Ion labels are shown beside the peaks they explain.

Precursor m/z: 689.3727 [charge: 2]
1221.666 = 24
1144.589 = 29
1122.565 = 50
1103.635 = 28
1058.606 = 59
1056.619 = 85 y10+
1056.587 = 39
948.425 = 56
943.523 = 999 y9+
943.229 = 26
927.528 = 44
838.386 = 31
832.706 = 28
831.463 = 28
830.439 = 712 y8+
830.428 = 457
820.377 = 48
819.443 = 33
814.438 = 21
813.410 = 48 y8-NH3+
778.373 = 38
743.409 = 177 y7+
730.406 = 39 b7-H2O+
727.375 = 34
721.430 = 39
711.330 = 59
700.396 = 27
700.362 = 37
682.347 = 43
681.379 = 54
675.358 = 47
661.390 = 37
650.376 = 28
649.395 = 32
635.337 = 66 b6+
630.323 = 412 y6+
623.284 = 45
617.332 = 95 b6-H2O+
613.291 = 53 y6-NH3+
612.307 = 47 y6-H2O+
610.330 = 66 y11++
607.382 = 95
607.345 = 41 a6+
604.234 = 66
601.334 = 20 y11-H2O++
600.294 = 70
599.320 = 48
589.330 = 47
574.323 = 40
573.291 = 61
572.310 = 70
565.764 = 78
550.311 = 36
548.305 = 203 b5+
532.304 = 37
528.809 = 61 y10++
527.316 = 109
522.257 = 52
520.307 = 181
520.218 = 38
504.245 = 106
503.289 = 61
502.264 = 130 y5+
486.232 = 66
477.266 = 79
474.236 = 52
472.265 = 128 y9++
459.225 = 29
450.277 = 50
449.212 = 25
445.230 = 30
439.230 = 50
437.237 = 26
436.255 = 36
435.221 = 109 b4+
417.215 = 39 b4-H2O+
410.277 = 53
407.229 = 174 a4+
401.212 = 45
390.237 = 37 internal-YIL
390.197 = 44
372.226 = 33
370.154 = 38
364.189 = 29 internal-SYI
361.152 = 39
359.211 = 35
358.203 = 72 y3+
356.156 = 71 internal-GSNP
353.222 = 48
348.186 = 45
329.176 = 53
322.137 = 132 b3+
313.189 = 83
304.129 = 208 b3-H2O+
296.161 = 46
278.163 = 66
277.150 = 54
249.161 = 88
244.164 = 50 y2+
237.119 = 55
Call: ASYILSLQGSNPK (confidence 0.99)
Precursor mass error: +0.6 ppm; Explained intensity: 52%; Backbone bonds with an ion: 9 of 12; Neutral mass: 1376.731 Da; Specificity: one end was not made by the enzyme

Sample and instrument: In terms of species, the sample is from Flavobacterium johnsoniae. The sample: medium: CYE medium. The protease here was trypsin. Acquisition instrument: timsTOF Pro.